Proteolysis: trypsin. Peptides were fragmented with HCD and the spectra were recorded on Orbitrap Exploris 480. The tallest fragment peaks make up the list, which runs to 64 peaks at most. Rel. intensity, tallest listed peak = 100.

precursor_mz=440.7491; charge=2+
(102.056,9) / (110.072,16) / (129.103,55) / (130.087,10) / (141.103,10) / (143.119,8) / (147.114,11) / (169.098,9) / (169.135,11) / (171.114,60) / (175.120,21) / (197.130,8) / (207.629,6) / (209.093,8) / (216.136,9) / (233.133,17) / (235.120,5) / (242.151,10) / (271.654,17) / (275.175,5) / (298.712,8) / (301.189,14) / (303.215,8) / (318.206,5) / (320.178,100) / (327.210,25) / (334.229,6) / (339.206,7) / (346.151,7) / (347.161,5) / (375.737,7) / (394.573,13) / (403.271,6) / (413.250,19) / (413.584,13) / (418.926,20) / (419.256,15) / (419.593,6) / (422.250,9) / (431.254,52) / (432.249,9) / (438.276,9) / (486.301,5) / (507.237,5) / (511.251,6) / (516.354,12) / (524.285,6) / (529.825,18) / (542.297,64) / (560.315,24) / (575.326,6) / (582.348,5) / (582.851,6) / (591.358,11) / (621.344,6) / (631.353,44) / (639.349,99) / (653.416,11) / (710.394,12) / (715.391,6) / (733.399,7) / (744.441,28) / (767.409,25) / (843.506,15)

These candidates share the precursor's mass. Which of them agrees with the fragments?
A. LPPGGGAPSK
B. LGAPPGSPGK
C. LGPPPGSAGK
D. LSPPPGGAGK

B. Matching b and y ions: 2 for A, 11 for B, 5 for C and 3 for D.

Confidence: 99%
Fragment assignments:
* 320.18 = y7++
* 639.35 = y7
* 542.30 = y6
* 171.11 = b2
* 129.10 = y1-H2O
* 767.41 = y9
* 271.65 = y6++
* 301.19 = y3
* 710.39 = y8
* 147.11 = y1
* 141.10 = int(AP-CO)
* 242.15 = b3
* 130.09 = y1-NH3
* 169.10 = int(AP)
* 143.12 = a2
* 339.21 = b4
* 621.34 = y7-H2O
* 524.29 = y6-H2O